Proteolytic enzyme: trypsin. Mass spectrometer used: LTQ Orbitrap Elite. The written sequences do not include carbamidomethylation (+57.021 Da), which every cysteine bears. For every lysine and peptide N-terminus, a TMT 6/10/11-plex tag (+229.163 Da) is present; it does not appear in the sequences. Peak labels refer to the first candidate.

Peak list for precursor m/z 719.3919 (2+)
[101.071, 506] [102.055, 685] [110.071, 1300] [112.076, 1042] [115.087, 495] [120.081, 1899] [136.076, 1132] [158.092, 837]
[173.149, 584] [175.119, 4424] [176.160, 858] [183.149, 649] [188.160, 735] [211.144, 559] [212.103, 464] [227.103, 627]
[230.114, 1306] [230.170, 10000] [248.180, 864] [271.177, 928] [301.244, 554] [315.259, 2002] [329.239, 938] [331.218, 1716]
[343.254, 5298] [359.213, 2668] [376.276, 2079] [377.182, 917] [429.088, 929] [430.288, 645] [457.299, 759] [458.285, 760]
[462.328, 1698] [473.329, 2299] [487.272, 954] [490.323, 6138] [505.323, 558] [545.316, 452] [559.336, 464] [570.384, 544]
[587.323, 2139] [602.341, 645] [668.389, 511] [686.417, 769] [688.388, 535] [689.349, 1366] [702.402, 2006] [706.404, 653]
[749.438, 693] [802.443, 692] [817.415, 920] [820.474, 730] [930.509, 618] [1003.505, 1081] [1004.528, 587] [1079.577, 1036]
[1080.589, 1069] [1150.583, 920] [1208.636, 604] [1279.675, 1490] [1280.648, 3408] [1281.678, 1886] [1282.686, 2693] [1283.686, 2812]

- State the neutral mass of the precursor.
  Result 1436.769 Da; calc: (m/z − 1.00728) × 2.

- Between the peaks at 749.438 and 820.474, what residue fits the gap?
  A gap of 71.036 fits alanine (A), residue mass 71.037.

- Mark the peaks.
  175.119 y1, 749.438 y7, 820.474 y8, 1079.577 y10, 359.213 b1, 487.272 b2, 689.349 b4, 802.443 b5, 1003.505 b8, 1150.583 b9, 158.092 y1-NH3, 271.177 y2-NH3, 331.218 a1, 101.071 imm Q, 102.055 imm E, 120.081 imm F, 230.170 tag ion, 1080.589 y10 13C

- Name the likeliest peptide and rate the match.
  EQMAISGGFIR
Reliability: 0.99
Could also be: n/a

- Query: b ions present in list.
  b1, b2, b4, b5, b8 and b9.

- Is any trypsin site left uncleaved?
  No, none.